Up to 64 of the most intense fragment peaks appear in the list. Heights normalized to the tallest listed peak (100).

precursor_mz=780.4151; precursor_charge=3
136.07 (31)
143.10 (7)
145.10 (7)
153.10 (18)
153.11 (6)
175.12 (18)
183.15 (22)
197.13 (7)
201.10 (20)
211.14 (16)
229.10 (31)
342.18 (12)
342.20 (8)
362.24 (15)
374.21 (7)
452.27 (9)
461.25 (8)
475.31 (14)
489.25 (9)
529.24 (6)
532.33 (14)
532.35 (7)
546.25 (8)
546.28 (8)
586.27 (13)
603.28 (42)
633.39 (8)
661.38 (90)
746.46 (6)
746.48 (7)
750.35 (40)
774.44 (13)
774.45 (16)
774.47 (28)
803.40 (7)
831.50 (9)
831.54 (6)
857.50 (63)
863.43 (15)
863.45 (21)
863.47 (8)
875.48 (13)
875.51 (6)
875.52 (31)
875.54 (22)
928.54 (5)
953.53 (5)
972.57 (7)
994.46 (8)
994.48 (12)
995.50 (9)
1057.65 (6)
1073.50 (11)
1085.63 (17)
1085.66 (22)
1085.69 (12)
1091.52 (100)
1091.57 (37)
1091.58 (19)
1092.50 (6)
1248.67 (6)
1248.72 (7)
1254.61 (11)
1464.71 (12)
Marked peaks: {"imm(Y)": 136.07, "y1": 175.12, "internal-PM-CO": 201.10, "internal-PM": 229.10, "b1": 362.24, "internal-PLY": 374.21, "b2": 475.31, "y4": 489.25, "y5-NH3": 529.24, "b3": 532.35, "y5": 546.25, "y6": 603.28, "a4": 633.39, "b4": 661.38, "y7": 750.35, "b5": 774.47, "b6-H2O": 857.50, "y8": 863.43, "b6": 875.52, "b7": 972.57, "y9": 994.48, "a8": 1057.65, "b8": 1085.66, "y10": 1091.52, "b9": 1248.72, "y11": 1254.61, "y13": 1464.71}
Best candidate: (itraq8)-GLGELTPLYPMLFGGGQER 0.99
Modified residues: an iTRAQ 8-plex tag on the N-terminus
Chemical formula: C99[13C]7H167N26[15N]O30S
Monoisotopic mass: 2338.2298 Da
Precursor mass error: -2.7 ppm
Backbone bonds with an ion: 16 of 18
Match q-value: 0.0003
Order taken from the database: G16-E18

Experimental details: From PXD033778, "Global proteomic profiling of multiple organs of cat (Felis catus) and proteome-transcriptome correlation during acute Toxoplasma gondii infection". The specimen is from Felis catus. Proteins were subjected to digestion with trypsin. Instrument of acquisition: TripleTOF 5600.